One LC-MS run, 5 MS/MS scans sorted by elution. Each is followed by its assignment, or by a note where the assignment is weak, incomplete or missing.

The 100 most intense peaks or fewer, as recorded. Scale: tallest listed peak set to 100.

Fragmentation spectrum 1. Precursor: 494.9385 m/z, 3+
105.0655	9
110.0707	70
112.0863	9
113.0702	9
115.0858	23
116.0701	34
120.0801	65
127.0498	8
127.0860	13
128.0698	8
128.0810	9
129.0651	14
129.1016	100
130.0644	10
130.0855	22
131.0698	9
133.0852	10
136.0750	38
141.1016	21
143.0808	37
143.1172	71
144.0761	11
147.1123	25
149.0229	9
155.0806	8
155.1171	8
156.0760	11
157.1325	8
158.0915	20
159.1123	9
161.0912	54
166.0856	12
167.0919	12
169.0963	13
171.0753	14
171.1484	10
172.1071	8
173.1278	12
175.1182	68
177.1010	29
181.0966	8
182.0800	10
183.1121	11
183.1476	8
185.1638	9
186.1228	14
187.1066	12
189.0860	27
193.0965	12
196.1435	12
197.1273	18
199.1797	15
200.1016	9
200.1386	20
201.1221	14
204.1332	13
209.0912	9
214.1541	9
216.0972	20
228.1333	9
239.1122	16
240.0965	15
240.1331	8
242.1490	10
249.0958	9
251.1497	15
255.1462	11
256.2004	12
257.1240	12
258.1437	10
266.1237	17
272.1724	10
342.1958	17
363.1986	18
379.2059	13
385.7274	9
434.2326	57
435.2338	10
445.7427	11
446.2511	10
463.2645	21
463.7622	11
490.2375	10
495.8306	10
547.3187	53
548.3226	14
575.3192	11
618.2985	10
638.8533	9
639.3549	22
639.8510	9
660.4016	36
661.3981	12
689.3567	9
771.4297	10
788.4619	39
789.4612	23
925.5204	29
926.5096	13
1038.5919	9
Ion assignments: 175.1182 = y1 +R, 363.1986 = y3 +ST, 434.2326 = y4 +A, 547.3187 = y5 +L, 660.4016 = y6 +I, 788.4619 = y7 +Q, 925.5204 = y8 +H, 463.2645 = y8 2+, 1038.5919 = y9 +I, 189.0860 = b2 +TS, 158.0915 = y1-NH3, 771.4297 = y7-NH3, 385.7274 = y7-H2O 2+, 575.3192 = y10-NH3 2+, 638.8533 = y11-H2O 2+, 639.3549 = y11-NH3 2+, 171.0753 = b2-H2O, 161.0912 = a2, 379.2059 = int QIH, 110.0707 = H immonium, 112.0863 = R-NH3 immonium, 435.2338 = y4 M+1, 463.7622 = y8 2+ M+1, 548.3226 = y5 M+1, 639.8510 = y11-NH3 2+ M+1, 789.4612 = y7 M+1
Possible sequences:
1) TSQQIHQILASTR, confident, 99%
Theoretical neutral mass: 1481.7950 Da; Cleavages seen: 9 of 12; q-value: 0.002; Cleavage: one end was not made by the enzyme; Residues the ladder does not order: T1-S2, S11-T12

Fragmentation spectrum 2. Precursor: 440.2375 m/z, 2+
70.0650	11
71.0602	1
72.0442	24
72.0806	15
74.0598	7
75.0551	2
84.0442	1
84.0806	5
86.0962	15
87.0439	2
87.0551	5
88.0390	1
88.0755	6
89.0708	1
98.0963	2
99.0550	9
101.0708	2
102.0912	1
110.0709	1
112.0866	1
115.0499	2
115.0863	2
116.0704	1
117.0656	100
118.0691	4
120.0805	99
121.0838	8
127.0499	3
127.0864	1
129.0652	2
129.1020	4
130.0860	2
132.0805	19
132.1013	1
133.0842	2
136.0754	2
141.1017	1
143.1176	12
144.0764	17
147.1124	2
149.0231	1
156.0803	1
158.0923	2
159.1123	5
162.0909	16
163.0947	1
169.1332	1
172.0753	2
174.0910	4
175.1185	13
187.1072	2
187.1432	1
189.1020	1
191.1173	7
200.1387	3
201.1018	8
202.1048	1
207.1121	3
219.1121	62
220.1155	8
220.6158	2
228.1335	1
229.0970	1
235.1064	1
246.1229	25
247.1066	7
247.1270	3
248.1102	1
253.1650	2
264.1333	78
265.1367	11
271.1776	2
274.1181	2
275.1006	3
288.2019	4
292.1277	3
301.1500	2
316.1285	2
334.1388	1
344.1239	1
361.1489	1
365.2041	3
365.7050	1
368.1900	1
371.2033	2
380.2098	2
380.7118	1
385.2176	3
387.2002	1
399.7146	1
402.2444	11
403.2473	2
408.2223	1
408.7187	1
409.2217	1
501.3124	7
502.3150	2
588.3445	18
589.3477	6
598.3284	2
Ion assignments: 175.1185 = y1 +R, 288.2019 = y2 +L, 402.2444 = y3 +N, 501.3124 = y4 +V, 588.3445 = y5 +S, 292.1277 = b2 +[Carbamidomethyl]-SF, 158.0923 = y1-NH3, 271.1776 = y2-NH3, 385.2176 = y3-NH3, 274.1181 = b2-H2O, 361.1489 = b3-H2O, 117.0656 = a1, 264.1333 = a2, 159.1123 = int SV-CO, 187.1072 = int SV, 200.1387 = int NL-CO, 207.1121 = int FS-CO, 228.1335 = int NL, 235.1064 = int FS, 301.1500 = int SVN, 72.0806 = V immonium, 86.0962 = L/I immonium, 87.0551 = N immonium, 112.0866 = R-NH3 immonium, 120.0805 = F immonium, 118.0691 = a1 M+1, 121.0838 = F immonium M+1, 265.1367 = a2 M+1, 403.2473 = y3 M+1, 502.3150 = y4 M+1, 589.3477 = y5 M+1
Possible sequences:
1) [Carbamidomethyl]-SFSVNLR, leaning, 75%

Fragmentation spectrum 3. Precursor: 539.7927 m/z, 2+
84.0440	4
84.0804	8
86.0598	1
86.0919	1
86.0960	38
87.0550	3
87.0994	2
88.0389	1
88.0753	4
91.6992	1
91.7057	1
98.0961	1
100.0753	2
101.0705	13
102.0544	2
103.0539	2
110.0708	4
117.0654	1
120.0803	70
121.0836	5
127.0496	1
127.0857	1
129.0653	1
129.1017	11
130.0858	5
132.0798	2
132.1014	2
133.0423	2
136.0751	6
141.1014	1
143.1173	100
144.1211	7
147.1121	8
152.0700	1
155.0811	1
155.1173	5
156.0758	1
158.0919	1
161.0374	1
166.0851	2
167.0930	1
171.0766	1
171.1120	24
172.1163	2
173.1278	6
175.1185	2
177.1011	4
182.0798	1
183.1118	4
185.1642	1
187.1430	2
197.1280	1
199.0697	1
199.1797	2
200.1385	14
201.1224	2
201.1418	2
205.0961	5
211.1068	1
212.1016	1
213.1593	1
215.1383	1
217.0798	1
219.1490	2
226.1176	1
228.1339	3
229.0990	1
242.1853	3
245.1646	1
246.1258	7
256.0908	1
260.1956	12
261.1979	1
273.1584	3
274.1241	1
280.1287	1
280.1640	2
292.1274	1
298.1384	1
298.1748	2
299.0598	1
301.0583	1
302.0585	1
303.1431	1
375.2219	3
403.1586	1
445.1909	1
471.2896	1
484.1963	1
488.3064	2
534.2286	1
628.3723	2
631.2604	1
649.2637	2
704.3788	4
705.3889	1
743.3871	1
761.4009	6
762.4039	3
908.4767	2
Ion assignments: 147.1121 = y1 +K, 260.1956 = y2 +L, 375.2219 = y3 +D, 488.3064 = y4 +I, 704.3788 = y6 +SE, 761.4009 = y7 +G, 908.4767 = y8 +F, 171.1120 = b2 +AV, 129.1017 = y1-H2O, 130.0858 = y1-NH3, 242.1853 = y2-H2O, 743.3871 = y7-H2O, 143.1173 = a2, 177.1011 = int FG-CO, 199.0697 = int SE-H2O, 205.0961 = int FG, 217.0798 = int SE, 292.1274 = int FGS, 445.1909 = int SEID, 84.0440 = E-H2O immonium, 84.0804 = K-NH3 immonium, 86.0960 = L/I immonium, 88.0389 = D immonium, 102.0544 = E immonium, 120.0803 = F immonium, 87.0994 = L/I immonium M+1, 121.0836 = F immonium M+1, 144.1211 = a2 M+1, 172.1163 = b2 M+1, 261.1979 = y2 M+1, 762.4039 = y7 M+1
Possible sequences:
1) AVFGSEIDLK, confident, 99%
Theoretical neutral mass: 1077.5706 Da; Cleavages seen: 7 of 9; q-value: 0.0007; Cleavage: one end was not made by the enzyme; Residues the ladder does not order: A1-V2, S5-E6

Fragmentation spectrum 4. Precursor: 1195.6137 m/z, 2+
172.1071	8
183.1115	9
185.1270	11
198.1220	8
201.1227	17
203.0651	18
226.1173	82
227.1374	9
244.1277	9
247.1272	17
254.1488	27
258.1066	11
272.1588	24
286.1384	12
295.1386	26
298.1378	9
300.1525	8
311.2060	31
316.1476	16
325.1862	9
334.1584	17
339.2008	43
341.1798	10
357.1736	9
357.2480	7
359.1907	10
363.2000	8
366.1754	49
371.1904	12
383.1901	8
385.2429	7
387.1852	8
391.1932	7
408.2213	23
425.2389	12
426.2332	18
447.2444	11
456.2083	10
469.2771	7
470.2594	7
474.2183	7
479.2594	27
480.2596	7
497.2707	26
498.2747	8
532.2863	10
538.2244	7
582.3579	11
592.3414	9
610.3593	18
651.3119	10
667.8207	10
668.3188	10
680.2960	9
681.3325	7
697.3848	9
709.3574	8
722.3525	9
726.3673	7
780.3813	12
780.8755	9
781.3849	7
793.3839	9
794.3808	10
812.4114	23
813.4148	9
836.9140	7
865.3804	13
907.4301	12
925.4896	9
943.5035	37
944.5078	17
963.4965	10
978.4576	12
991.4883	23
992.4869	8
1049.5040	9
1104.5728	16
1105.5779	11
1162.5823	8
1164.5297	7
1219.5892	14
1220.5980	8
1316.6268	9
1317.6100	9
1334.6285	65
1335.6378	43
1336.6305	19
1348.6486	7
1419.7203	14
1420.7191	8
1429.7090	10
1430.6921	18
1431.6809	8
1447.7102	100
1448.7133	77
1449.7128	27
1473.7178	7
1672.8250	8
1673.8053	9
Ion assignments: 247.1272 = y2 +DL, 334.1584 = y3 +S, 447.2444 = y4 +L, 943.5035 = y10, 286.1384 = b3 +VAD, 357.1736 = b4 +A, 470.2594 = b5 +L, 726.3673 = b8 +ANA, 991.4883 = b11 +AGH, 1104.5728 = b12 +L, 1219.5892 = b13 +D, 1334.6285 = b14 +D, 667.8207 = b14 2+, 1447.7102 = b15 +L, 1672.8250 = b18 +PGA, 836.9140 = b18 2+, 316.1476 = y3-H2O, 925.4896 = y10-H2O, 780.3813 = b9-NH3, 1316.6268 = b14-H2O, 1317.6100 = b14-NH3, 1429.7090 = b15-H2O, 1430.6921 = b15-NH3, 963.4965 = b21-H2O 2+, 1419.7203 = a15, 226.1173 = int PGA, 254.1488 = int ALS-H2O, 258.1066 = int ADA, 272.1588 = int ALS, 300.1525 = int DAL, 339.2008 = int LPGA, 359.1907 = int SALS, 366.1754 = int HLD, 371.1904 = int ADAL, 383.1901 = int DLPG, 385.2429 = int LSAL, 387.1852 = int ALSD, 426.2332 = int PGALS, 497.2707 = int PGALSA, 498.2747 = int PGALSA M+1, 668.3188 = b14 2+ M+1, 781.3849 = b9-NH3 M+1, 944.5078 = y10 M+1, 992.4869 = b11 M+1, 1105.5779 = b12 M+1, 1220.5980 = b13 M+1, 1335.6378 = b14 M+1, 1336.6305 = b14 M+2, 1420.7191 = a15 M+1, 1448.7133 = b15 M+1, 1449.7128 = b15 M+2
Possible sequences:
1) VADALANAAGHLDDLPGALSALSDL, confident, 99%
Theoretical neutral mass: 2389.2125 Da; Cleavages seen: 13 of 24; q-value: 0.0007; Cleavage: one end was not made by the enzyme; Residues the ladder does not order: V1-D3, A6-A8, A9-H11, P16-A18, L19-A21, D24-L25

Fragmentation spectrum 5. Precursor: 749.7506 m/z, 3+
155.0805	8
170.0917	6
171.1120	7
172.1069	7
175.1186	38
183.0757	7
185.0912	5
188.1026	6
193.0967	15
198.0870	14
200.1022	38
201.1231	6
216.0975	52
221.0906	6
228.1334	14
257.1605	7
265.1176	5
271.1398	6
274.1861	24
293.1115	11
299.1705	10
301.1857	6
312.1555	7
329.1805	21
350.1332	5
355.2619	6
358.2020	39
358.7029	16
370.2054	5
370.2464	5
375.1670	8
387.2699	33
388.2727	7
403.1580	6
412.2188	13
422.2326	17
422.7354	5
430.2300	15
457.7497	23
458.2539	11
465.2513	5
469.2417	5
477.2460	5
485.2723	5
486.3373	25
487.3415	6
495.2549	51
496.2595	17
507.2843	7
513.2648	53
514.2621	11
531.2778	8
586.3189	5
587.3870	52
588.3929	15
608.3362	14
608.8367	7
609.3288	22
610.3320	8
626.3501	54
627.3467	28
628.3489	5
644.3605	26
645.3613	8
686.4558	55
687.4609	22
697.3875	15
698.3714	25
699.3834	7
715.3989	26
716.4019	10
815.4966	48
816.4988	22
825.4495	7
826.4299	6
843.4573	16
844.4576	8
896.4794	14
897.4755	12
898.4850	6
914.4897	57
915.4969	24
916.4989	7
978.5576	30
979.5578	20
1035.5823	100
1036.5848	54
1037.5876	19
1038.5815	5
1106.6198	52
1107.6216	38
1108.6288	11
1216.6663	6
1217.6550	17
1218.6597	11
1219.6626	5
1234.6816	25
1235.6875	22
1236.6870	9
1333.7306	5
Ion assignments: 175.1186 = y1 +R, 274.1861 = y2 +V, 387.2699 = y3 +L, 486.3373 = y4 +V, 587.3870 = y5 +T, 686.4558 = y6 +V, 815.4966 = y7 +E, 978.5576 = y8 +Y, 1035.5823 = y9 +G, 1106.6198 = y10 +A, 1234.6816 = y11 +Q, 1333.7306 = y12 +V, 216.0975 = b2 +[Carbamidomethyl]-TG, 329.1805 = b3 +L, 430.2300 = b4 +T, 531.2778 = b5 +T, 644.3605 = b6 +L, 715.3989 = b7 +A, 843.4573 = b8 +Q, 914.4897 = b9 +A, 257.1605 = y2-NH3, 370.2464 = y3-NH3, 1216.6663 = y11-H2O, 1217.6550 = y11-NH3, 609.3288 = y11-NH3 2+, 198.0870 = b2-H2O, 412.2188 = b4-H2O, 513.2648 = b5-H2O, 626.3501 = b6-H2O, 697.3875 = b7-H2O, 825.4495 = b8-H2O, 826.4299 = b8-NH3, 896.4794 = b9-H2O, 188.1026 = a2, 301.1857 = a3, 171.1120 = int GL, 172.1069 = int AQ-CO, 193.0967 = int GY-CO, 200.1022 = int AQ, 201.1231 = int VT, 221.0906 = int GY, 228.1334 = int VQ, 265.1176 = int YE-CO, 271.1398 = int AQA, 293.1115 = int YE, 299.1705 = int QAV, 350.1332 = int GYE, 370.2054 = int AQAV, 388.2727 = y3 M+1, 487.3415 = y4 M+1, 588.3929 = y5 M+1, 645.3613 = b6 M+1, 687.4609 = y6 M+1, 716.4019 = b7 M+1, 816.4988 = y7 M+1, 844.4576 = b8 M+1, 897.4755 = b9-H2O M+1, 898.4850 = b9-H2O M+2, 915.4969 = b9 M+1, 916.4989 = b9 M+2, 979.5578 = y8 M+1, 1036.5848 = y9 M+1, 1037.5876 = y9 M+2, 1107.6216 = y10 M+1, 1108.6288 = y10 M+2, 1218.6597 = y11-NH3 M+1, 1219.6626 = y11-NH3 M+2, 1235.6875 = y11 M+1, 1236.6870 = y11 M+2
Possible sequences:
1) [Carbamidomethyl]-TGLTTLAQAVQAGYEVTVLVR, tentative, 55%

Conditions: The peptides result from digestion with trypsin. The technique used to fragment the peptides was HCD.